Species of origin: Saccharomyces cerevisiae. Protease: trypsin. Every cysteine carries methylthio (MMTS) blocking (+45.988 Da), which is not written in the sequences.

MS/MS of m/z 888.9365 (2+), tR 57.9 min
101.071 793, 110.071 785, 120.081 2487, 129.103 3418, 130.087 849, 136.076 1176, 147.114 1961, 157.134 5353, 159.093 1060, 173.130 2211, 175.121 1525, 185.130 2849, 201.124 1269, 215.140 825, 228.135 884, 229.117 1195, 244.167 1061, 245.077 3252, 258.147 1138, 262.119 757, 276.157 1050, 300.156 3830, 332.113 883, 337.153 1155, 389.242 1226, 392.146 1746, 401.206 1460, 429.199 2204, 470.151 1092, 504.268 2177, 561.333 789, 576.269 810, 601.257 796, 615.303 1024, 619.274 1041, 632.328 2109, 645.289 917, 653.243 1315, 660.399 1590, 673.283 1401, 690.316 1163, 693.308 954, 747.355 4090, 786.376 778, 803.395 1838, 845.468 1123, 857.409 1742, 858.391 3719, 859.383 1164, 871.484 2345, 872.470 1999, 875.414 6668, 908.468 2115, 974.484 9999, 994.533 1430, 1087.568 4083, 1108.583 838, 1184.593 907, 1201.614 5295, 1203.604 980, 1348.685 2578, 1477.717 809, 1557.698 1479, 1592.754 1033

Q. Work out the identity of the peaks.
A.
101.071	imm(Q)
120.081	imm(F)
129.103	y1-H2O
130.087	y1-NH3
147.114	y1
157.134	a2
185.130	b2
201.124	LD-CO internal
228.135	NL internal
229.117	LD internal
245.077	DE internal
258.147	y2-H2O
262.119	FN internal
276.157	y2
300.156	b3
389.242	y3
392.146	DEF internal
401.206	a4
429.199	b4
504.268	y4
576.269	b5
615.303	y5-NH3
632.328	y5
673.283	b6-NH3
690.316	b6
747.355	y6
786.376	b7-NH3
803.395	b7
857.409	y7-H2O
858.391	y7-NH3
875.414	y7
974.484	y8
1087.568	y9
1184.593	y10-NH3
1201.614	y10
1348.685	y11
1477.717	y12
1592.754	y13

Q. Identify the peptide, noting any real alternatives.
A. ALDEFNLVQDQDLEK
Conf.: 99%